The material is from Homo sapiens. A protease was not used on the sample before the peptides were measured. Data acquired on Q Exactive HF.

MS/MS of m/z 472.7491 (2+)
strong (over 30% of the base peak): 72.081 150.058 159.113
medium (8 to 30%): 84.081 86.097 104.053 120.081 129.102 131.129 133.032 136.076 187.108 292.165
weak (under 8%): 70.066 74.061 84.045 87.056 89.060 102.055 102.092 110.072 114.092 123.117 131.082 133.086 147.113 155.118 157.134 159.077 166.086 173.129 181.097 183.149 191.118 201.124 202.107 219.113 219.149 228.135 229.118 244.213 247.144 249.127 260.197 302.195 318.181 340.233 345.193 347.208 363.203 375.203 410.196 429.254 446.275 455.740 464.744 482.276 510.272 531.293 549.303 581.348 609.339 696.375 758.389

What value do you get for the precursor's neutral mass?
The expression (m/z − 1.00728) × 2 evaluates to 943.484 Da.

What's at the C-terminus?
M, that is, methionine.

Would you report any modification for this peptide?
Nope.

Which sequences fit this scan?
{"SVYKAFVM": "high"}

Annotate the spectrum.
V immonium: 72.081
K-NH3 immonium: 84.081
M immonium: 104.053
F immonium: 120.081
Y immonium: 136.076
y1+: 150.058
a2+: 159.113
b2+: 187.108
int(AF-CO): 191.118
int(AF): 219.113
int(FV-CO): 219.149
int(FV): 247.144
y2+: 249.127
int(YK): 292.165
int(AFV): 318.181
int(KAF): 347.208
int(YKA): 363.203
int(KAFV): 446.275
int(YKAF): 510.272
b5-H2O+: 531.293
b5+: 549.303
b6+: 696.375
y6+: 758.389

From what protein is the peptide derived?
BOS complex subunit TMEM147 (TMEM147, Q9BVK8), residues 176 to 183.

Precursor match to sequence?
Expected m/z 472.7491; deviation -0.1 ppm.

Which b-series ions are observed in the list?
b2, b5 and b6.